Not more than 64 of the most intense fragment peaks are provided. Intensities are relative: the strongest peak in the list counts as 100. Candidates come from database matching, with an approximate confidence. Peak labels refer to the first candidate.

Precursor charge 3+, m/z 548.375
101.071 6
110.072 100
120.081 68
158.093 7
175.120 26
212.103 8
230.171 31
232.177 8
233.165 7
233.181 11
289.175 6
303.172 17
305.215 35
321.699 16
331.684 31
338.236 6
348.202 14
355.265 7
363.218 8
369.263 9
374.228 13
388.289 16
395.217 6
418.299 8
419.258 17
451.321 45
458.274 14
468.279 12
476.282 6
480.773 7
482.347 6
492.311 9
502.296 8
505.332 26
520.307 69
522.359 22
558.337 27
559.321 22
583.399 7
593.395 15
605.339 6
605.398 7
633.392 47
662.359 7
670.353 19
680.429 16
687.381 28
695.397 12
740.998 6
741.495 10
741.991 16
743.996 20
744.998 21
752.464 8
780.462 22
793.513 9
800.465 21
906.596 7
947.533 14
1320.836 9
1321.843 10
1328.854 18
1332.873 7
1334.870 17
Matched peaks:
305.22,cleaved tag
369.26,b1++
451.32,y1
482.35,b3++
505.33,y2-NH3
522.36,y2
593.40,y3
680.43,y4
793.51,y5
906.60,y6
Best candidate: (tmtpro)-K(tmtpro)LLSAAK(tmtpro) (0.90)
Cleavages seen: 6 of 6
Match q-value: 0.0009
Organism: Mus musculus
Stretches of unproven order: none

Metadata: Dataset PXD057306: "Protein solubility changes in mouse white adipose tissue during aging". The sample material stems from Mus musculus. Conditions of this sample: run type: fraction series; material: white adipose tissue; fraction: basic pH reverse phase fraction 40. The digesting enzyme was trypsin. The measurements used Q Exactive HF as the mass spectrometer and HCD for fragmentation.